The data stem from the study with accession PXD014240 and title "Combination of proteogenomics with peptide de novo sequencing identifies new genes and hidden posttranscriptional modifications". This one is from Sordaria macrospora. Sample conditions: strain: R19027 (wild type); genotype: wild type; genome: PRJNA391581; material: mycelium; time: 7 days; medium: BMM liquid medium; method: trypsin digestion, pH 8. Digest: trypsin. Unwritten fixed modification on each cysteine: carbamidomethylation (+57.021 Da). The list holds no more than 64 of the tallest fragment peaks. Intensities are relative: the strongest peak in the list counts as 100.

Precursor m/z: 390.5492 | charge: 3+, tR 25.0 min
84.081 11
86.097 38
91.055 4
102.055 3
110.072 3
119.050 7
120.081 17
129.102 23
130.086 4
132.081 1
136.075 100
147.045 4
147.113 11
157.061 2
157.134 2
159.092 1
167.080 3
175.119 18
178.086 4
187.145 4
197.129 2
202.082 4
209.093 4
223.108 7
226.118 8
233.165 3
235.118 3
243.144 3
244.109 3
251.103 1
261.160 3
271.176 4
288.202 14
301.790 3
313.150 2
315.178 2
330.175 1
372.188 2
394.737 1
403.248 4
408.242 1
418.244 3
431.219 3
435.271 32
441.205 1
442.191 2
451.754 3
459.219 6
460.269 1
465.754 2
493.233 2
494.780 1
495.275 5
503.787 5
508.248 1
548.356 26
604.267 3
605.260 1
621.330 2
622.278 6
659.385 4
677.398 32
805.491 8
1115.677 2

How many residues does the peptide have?
Its length is 9 residues.

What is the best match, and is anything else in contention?
YSNKEIFLR
Estimated probability: 99%

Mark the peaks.
175.119: y1+
288.202: y2+
435.271: y3+
548.356: y4+
677.398: y5+
805.491: y6+
403.248: y6++
460.269: y7++
503.787: y8++
251.103: b2+
493.233: b4+
622.278: b5+
271.176: y2-NH3+
418.244: y3-NH3+
659.385: y5-H2O+
394.737: y6-NH3++
451.754: y7-NH3++
494.780: y8-H2O++
495.275: y8-NH3++
604.267: b5-H2O+
605.260: b5-NH3+
223.108: a2+
202.082: internal SN
233.165: internal IF-CO
243.144: internal NK
261.160: internal IF
330.175: internal SNK
372.188: internal NKE
459.219: internal SNKE
84.081: imm. K-NH3
86.097: imm. L/I
102.055: imm. E
120.081: imm. F
136.075: imm. Y